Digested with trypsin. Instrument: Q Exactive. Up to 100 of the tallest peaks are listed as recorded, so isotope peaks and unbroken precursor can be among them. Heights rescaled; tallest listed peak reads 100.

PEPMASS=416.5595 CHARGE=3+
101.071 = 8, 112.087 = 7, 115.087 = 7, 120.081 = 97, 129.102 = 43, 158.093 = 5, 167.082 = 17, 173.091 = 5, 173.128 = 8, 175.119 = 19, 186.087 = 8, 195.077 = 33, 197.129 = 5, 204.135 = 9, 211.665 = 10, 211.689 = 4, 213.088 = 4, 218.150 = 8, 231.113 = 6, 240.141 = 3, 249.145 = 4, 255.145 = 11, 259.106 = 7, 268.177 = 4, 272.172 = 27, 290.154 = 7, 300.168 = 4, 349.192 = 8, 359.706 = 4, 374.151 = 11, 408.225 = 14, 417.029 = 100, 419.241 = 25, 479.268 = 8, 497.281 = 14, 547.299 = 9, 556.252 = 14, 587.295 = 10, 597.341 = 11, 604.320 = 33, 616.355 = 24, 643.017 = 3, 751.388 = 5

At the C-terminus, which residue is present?
The residue is arginine (R).

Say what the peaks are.
y1 +R = 175.119; y2 +P = 272.172; y3 +F = 419.241; y4 +Q = 547.299; y5 +G = 604.320; y6 +F = 751.388; b4 = 497.281; b4(2+) = 249.145; y1-17 = 158.093; y2-17 = 255.145; y5-17 = 587.295; b2-17 = 268.177; b4-18 = 479.268; b4-18(2+) = 240.141; internal GQ = 186.087; internal PD = 213.088; imm. Q = 101.071; imm. R-17 = 112.087; imm. F = 120.081

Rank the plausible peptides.
RKPDFGQFPR (99%)

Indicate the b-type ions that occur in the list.
b4.